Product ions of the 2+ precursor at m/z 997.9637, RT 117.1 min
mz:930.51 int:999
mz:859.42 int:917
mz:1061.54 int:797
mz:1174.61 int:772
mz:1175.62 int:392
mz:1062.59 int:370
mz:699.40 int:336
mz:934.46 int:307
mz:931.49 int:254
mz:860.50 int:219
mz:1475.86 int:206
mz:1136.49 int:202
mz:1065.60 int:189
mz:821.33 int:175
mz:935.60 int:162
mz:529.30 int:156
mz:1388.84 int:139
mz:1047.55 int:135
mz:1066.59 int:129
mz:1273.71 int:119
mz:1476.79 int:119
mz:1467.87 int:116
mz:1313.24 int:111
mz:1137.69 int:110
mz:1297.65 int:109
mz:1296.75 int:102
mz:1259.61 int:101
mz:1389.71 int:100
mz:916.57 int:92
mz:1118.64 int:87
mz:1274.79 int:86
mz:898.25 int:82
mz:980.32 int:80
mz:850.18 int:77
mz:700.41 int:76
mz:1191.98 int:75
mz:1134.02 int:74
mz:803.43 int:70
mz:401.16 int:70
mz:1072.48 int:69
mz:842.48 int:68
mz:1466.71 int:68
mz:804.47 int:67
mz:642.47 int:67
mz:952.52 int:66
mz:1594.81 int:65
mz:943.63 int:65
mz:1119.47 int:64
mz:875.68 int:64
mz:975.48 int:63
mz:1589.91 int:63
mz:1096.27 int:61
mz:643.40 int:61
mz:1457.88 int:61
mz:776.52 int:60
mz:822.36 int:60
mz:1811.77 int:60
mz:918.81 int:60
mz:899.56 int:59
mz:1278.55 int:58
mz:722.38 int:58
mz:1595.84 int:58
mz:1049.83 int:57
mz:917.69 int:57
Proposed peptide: YDQLSDVLMAC[Carbamidomethyl]GIQSER[Label:13C(6)15N(4)] (confident, 99%)
Mods: carbamidomethylation on C11 and a heavy SILAC label on R17
Calculated mass: 1993.9113 Da
Error: +0.8 ppm
Matched intensity: 81%
Cleavages seen: 11 of 16
Protein: Probable cytosol aminopeptidase (ampA, A0A0H3K700)
Measured neutral mass: 1993.913 Da
Order not fixed by the main ion series: Y1-L4, S15-R17
Interpreted peaks:
- 401.16: y3 +SER[Label:13C(6)15N(4)]
- 529.30: y4 +Q
- 642.47: y5 +I
- 699.40: y6 +G
- 859.42: y7 +C[Carbamidomethyl]
- 930.51: y8 +A
- 1061.54: y9 +M
- 1174.61: y10 +L
- 1273.71: y11 +V
- 1388.84: y12 +D
- 1475.86: y13 +S
- 722.38: b6
- 821.33: b7 +V
- 934.46: b8 +L
- 1065.60: b9 +M
- 1136.49: b10 +A
- 1296.75: b11 +C[Carbamidomethyl]
- 1466.71: b13 +GI
- 1594.81: b14 +Q
- 842.48: y7-NH3
- 803.43: b7-H2O
- 1047.55: b9-H2O
- 1118.64: b10-H2O
- 1278.55: b11-H2O
- 916.57: y16^2 or b8-H2O
- 700.41: y6 isotope
- 822.36: b7 isotope
- 860.50: y7 isotope
- 931.49: y8 isotope
- 935.60: b8 isotope
- 1062.59: y9 isotope
- 1066.59: b9 isotope
- 1175.62: y10 isotope
- 1274.79: y11 isotope
- 1389.71: y12 isotope
- 1476.79: y13 isotope
- 1595.84: b14 isotope

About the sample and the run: Species sampled: Staphylococcus aureus subsp. aureus str. Newman. The digestion used trypsin. Fragmentation method: CID. Fragments were measured at unit resolution, so match them within 0.5 m/z.